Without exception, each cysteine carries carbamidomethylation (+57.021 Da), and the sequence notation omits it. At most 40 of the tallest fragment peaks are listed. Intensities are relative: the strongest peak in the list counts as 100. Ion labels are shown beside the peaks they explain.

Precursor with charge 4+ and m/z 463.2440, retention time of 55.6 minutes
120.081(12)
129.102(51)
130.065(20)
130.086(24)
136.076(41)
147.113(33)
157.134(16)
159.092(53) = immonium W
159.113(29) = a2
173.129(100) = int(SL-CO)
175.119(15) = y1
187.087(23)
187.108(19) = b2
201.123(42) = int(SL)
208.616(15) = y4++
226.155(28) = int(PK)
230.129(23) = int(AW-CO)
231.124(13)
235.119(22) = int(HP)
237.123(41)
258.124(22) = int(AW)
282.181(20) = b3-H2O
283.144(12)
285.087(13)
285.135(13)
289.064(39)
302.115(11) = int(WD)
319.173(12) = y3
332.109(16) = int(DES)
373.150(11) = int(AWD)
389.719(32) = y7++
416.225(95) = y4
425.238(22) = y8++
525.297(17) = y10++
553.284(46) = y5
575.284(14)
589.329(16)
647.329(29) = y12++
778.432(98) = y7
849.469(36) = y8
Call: VSLAWDESLAPKHPGSR
How sure: 0.99
Chemical formula: C82H128N24O25
Cleavages seen: 9 of 16
Measured neutral mass: 1848.947 Da

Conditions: Origin (species): Homo sapiens. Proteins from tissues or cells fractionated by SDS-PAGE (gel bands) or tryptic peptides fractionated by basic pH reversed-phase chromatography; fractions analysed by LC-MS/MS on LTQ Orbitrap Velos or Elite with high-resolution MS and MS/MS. Recorded for this sample: clinical group: histologically normal; time: fetal; material: liver; extract: basic reversed-phase peptide fractionation; method: basic reversed-phase fractionation, LTQ Orbitrap Elite; fraction: 20. Ions fragmented via HCD.